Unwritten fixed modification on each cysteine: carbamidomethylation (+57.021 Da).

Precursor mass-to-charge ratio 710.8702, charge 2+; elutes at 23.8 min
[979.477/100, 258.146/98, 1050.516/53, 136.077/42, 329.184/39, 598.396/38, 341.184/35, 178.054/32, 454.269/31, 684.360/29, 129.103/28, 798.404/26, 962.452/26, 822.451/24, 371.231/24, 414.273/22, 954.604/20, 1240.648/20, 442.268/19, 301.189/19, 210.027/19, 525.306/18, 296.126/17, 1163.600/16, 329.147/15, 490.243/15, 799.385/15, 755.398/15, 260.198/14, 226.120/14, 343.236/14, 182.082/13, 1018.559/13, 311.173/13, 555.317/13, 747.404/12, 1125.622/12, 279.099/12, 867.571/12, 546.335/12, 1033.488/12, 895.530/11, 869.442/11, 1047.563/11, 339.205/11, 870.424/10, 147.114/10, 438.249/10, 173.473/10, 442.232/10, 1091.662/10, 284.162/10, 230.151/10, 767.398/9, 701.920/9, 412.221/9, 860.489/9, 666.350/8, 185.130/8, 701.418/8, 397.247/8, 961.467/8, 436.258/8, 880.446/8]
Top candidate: SGIIAPDKITENY [99%]
Modified residues: none
Calculated mass: 1419.7246 Da
Error: +0.9 ppm
Bond coverage: 7 of 12
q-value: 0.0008
Observed mass: 1419.726 Da
Annotated peaks:
136.077	imm Y
182.082	y1
185.130	int(IA)
230.151	a3
258.146	b3
279.099	y2-NH3
296.126	y2
341.184	int(PDK)
343.236	a4
371.231	b4
412.221	int(APDK)
414.273	a5
442.268	b5
454.269	int(PDKI)
490.243	y8++
555.317	int(PDKIT)
684.360	int(PDKITE)
767.398	y6
895.530	b9
961.467	y8-H2O
962.452	y8-NH3
979.477	y8
1033.488	y9-NH3
1050.516	y9
1125.622	b11
1163.600	y10

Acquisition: Species sampled: Candidatus Kuenenia stuttgartensis. French press lysis, SEC (Superdex 200, 100 mM ammonium bicarbonate), GAPDH internal standard, DTT/IAA, trypsin digestion, C18 desalting, nano-LC-MS/MS on Orbitrap Fusion, 60 min gradient. The sample: run type: fraction series; strain: CSTR1; material: cell extract; extract: size exclusion fraction F17 (0.5 mL); fraction: F17. The sample was digested using trypsin. Mass spectrometer: Orbitrap Fusion. Fragmentation method: HCD.